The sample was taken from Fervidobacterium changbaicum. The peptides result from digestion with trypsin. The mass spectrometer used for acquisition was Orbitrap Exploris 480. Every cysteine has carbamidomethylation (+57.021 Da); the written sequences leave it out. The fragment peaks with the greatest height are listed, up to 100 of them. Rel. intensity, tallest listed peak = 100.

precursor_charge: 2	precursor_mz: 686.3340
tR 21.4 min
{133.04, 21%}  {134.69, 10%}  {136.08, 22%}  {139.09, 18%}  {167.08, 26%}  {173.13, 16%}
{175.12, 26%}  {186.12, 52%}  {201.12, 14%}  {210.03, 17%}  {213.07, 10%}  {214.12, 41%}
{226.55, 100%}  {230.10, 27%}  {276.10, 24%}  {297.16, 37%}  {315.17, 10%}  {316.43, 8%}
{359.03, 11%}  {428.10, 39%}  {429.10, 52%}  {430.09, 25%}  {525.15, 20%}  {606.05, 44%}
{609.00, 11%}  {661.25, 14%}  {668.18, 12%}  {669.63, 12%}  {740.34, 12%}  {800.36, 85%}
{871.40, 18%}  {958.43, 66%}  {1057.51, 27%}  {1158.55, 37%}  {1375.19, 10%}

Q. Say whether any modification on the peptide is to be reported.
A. No.

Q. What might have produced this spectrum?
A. NVTVSAPNNDNAR (confidence 99%)

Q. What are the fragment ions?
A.
800.36	y7
958.43	y9
186.12	a2
214.12	b2
297.16	b3-H2O
1158.55	y11
1057.51	y10
175.12	y1
871.40	y8
173.13	internal VT-CO
201.12	internal VT
315.17	b3

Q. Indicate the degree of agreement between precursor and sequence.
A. Calc. m/z 686.3342, error -0.3 ppm.

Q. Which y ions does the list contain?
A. y1, y7, y8, y9, y10 and y11.